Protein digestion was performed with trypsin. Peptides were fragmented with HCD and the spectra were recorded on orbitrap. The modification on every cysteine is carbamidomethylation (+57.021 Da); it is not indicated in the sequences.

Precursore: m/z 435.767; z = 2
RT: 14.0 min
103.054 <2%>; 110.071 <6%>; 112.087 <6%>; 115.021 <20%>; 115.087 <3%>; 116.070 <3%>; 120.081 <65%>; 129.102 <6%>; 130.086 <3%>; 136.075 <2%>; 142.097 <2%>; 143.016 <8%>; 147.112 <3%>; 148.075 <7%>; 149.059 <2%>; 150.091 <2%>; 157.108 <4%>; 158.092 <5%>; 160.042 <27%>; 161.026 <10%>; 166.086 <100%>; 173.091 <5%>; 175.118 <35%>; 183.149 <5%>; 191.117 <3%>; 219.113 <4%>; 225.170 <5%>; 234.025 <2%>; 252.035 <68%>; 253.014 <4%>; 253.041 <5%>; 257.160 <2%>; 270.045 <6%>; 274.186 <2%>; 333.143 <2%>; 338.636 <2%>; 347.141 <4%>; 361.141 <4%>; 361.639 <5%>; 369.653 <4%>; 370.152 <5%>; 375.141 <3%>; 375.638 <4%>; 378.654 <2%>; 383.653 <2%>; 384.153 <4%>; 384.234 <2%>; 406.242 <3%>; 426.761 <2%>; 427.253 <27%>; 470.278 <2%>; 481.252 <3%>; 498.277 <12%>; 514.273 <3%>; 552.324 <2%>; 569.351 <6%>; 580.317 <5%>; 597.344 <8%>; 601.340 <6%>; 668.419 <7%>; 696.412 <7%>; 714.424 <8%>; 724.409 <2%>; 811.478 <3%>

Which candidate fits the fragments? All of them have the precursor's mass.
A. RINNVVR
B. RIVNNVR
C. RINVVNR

Which one? A, RINNVVR. Counting the matched b and y ions gives 8 for A, 6 for B and 5 for C.

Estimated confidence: 99%
Assigned peaks: 175.12 y1, 427.25 prec-NH3++, 498.28 b4, 597.34 b5, 714.42 y6, 696.41 b6, 668.42 a6, 601.34 y5, 569.35 a5, 112.09 immonium R-NH3, 158.09 y1-NH3, 580.32 b5-NH3, 157.11 y1-H2O, 481.25 b4-NH3, 257.16 y2-NH3, 384.23 b3, 274.19 y2, 470.28 a4, 426.76 prec-H2O++